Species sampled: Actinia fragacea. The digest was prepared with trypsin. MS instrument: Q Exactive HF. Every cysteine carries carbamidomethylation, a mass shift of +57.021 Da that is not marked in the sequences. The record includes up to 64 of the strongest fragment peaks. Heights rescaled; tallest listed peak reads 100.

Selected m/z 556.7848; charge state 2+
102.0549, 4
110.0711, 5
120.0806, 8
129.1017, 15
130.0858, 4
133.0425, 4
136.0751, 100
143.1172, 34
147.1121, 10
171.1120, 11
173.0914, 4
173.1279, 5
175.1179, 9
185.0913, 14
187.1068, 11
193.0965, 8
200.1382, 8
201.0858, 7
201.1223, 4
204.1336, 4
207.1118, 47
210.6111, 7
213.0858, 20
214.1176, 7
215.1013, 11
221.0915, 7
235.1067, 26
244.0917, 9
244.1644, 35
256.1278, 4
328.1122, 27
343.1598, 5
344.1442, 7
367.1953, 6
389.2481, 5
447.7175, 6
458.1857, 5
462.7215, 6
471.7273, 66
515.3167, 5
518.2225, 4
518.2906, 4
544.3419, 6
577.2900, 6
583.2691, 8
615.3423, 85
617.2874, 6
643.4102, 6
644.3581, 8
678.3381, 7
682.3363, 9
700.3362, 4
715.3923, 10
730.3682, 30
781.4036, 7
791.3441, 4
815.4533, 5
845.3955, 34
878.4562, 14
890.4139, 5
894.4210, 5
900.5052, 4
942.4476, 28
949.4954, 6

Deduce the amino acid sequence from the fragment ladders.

Neutral mass 1111.555 Da (precursor m/z 556.7848, 2+).

The y-ion series, read from the C-terminus, with a start of 19.018 (water plus a proton):
y1 175.1179: +156.1001 = R
y3 389.2481: +214.1302 = a gap, perhaps L/I + T
y4 518.2906: +129.0425 = E
y5 615.3423: +97.0517 = P
y6 730.3682: +115.0259 = D
y7 845.3955: +115.0273 = D
y8 942.4476: +97.0521 = P
Last y ion to whole peptide (MH+): 170.11 = a gap, perhaps A + V, or G + L/I

What the steps support is {170.11}PDDPE{214.1302}R; they leave the rest open.

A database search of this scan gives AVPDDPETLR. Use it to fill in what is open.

AV accounts for the 170.11 gap (calc. 170.106).
TL accounts for the 214.1302 gap (calc. 214.132).
Its calculated mass is 1111.551 Da, and the precursor gives 1111.555.

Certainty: 0.99
Explained peaks:
- 102.0549: imm(E)
- 143.1172: a2
- 171.1120: b2
- 175.1179: y1
- 328.1122: internal PDD
- 389.2481: y3
- 462.7215: y8-H2O^2
- 471.7273: y8^2
- 518.2906: y4
- 615.3423: y5
- 730.3682: y6
- 845.3955: y7
- 942.4476: y8